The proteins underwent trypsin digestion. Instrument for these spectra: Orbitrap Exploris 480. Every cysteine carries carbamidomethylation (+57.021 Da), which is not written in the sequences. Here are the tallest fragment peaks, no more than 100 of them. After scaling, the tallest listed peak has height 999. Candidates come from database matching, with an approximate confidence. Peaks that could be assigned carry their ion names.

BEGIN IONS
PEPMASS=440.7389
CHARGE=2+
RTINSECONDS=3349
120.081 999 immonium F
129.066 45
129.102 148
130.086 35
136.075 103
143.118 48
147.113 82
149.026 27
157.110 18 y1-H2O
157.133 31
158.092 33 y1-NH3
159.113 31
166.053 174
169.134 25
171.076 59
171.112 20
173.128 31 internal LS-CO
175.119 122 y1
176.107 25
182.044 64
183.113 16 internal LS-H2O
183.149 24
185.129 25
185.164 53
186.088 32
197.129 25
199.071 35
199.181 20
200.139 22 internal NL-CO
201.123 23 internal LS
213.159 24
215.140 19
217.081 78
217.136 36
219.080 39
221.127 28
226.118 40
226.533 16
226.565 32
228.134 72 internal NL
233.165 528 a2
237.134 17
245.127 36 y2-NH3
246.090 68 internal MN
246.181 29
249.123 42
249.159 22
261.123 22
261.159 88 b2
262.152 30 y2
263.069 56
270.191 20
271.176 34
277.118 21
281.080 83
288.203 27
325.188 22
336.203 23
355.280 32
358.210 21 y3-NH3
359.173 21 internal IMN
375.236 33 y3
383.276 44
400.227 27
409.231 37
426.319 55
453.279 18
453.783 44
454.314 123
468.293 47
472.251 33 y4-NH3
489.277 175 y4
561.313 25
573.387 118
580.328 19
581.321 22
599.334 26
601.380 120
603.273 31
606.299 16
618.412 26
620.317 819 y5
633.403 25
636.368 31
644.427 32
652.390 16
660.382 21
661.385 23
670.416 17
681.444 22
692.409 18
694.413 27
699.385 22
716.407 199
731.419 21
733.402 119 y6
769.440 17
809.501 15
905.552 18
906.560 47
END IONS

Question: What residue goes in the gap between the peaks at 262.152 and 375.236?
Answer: Gap: 113.084 | Match: leucine or isoleucine (L/I) | Residue mass: 113.084

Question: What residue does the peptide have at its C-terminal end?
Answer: Arginine, i.e. R.

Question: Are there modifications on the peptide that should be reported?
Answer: Nope.

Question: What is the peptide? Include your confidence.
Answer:
1. FIMNLSR [firm, 99%]

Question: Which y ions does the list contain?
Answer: y1, y2, y3, y4, y5 and y6.